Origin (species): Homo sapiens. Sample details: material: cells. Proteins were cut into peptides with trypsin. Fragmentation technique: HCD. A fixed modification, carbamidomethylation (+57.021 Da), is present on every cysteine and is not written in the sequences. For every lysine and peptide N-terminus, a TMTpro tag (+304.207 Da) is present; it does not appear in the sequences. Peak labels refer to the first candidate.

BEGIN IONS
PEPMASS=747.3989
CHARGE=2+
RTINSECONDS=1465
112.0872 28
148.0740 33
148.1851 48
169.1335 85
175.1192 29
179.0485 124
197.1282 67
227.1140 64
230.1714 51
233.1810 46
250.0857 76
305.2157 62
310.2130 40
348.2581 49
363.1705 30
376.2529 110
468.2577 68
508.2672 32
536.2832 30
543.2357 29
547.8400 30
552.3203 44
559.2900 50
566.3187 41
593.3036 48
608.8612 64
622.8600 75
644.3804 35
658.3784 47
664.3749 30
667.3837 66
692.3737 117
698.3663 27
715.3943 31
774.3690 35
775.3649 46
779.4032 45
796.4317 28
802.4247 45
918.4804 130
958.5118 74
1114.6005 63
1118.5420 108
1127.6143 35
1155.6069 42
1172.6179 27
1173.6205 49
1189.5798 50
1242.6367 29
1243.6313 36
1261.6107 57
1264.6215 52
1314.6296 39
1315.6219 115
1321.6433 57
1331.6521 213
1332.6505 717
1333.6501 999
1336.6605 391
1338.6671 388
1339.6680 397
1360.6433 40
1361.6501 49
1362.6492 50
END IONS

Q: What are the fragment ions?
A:
mz,ion
112.09,Imm-R-17
179.05,y1
250.09,y2
305.22,cleaved tag
310.21,int. PVI
348.26,a1
363.17,y3
376.25,b1
468.26,b6^2
508.27,b7-17^2
536.28,b2
559.29,y5
566.32,b8^2
593.30,b3
622.86,b9^2
658.38,b10^2
664.37,a4
692.37,b4
698.37,y6-17
715.39,y6
779.40,b5
802.42,y7
918.48,b6-17
958.51,y9
1114.60,b8-17
1118.54,y10

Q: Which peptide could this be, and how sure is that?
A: ACGVSRPVIAC
Confidence in the match: 99%

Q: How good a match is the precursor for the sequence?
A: Theoretical m/z = 747.3980, thus error = +1.2 ppm.